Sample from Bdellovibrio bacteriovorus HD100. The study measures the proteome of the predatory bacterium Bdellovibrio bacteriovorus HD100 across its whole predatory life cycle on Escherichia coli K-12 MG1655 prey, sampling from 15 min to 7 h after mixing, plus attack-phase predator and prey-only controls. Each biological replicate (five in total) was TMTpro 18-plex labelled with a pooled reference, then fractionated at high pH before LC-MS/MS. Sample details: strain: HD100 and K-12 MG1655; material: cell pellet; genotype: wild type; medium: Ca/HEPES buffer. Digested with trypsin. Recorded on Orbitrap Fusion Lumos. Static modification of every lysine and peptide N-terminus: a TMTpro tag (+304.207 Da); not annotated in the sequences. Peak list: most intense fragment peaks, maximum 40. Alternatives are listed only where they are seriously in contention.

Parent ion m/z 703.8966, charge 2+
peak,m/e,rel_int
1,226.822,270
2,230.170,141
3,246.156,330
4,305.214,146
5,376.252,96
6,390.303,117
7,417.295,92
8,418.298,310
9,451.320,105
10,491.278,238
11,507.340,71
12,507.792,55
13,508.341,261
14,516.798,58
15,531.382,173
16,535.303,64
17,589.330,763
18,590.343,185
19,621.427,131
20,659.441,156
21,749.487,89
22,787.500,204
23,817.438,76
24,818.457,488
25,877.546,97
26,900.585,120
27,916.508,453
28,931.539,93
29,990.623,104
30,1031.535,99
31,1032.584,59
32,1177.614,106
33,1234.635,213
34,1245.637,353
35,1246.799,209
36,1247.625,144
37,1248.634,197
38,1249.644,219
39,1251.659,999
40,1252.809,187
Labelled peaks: y2 = 246.16; y5 = 589.33; y7 = 817.44; y8 = 916.51; y9 = 1031.54; b1 = 376.25; b2 = 491.28; b3 = 590.34; b5 = 818.46; b6 = 931.54; b7 = 1032.58; whole tag = 305.21
First choice: ADVLDITEAR (99%)
PTMs: only the fixed ones | Monoisotopic mass: 1405.7737 Da | Precursor mass error: +3.5 ppm | Intensity explained: 37% | Cleavages seen: 7 of 9 | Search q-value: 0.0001 | Organism: Bdellovibrio bacteriovorus